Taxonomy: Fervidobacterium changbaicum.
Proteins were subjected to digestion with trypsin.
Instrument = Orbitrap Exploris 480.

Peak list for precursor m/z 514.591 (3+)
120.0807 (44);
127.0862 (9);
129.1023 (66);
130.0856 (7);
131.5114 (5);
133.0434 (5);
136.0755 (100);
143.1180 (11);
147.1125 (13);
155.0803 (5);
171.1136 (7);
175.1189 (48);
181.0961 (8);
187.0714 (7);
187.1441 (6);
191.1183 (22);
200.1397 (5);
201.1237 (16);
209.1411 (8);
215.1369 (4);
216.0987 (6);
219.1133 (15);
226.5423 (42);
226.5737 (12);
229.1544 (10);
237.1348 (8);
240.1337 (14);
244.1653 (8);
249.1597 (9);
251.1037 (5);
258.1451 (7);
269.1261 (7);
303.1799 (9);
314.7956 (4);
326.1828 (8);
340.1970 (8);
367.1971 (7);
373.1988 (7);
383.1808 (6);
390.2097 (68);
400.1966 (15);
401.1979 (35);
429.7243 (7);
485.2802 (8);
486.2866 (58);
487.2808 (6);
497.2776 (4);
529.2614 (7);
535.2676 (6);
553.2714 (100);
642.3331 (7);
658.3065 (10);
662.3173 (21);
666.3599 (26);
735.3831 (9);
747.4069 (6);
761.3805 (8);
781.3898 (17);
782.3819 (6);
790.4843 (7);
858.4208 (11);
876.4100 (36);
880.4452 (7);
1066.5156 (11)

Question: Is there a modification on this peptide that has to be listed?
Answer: None.

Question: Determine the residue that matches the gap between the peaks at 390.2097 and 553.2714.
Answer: It works out to 163.0617, which fits tyrosine (Y) (residue mass 163.0633).

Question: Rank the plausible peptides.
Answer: AFEKGEVDIYSQR
Reliability: firm

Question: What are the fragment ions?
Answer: 175.1189 = y_1 +R, 303.1799 = y_2 +Q, 390.2097 = y_3 +S, 553.2714 = y_4 +Y, 666.3599 = y_5 +I, 781.3898 = y_6 +D, 880.4452 = y_7 +V, 1066.5156 = y_9 +GE, 219.1133 = b_2 +AF, 662.3173 = b_6, 761.3805 = b_7 +V, 876.4100 = b_8 +D, 535.2676 = y_4-18, 191.1183 = a_2, 187.0714 = int(GE), 216.0987 = int(SQ), 240.1337 = int(EK-18), 251.1037 = int(YS), 258.1451 = int(EK), 120.0807 = Imm-F, 136.0755 = Imm-Y

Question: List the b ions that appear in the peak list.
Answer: b2, b6, b7 and b8.

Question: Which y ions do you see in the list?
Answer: y1, y2, y3, y4, y5, y6, y7 and y9.

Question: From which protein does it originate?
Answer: Peptide ABC transporter substrate-binding protein (CBS1_06675, A0ABX5QSF3), residues 264 to 276.

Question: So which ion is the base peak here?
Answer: m/z 553.2714: y_4, the last 4 residues (YSQR), charge 1+.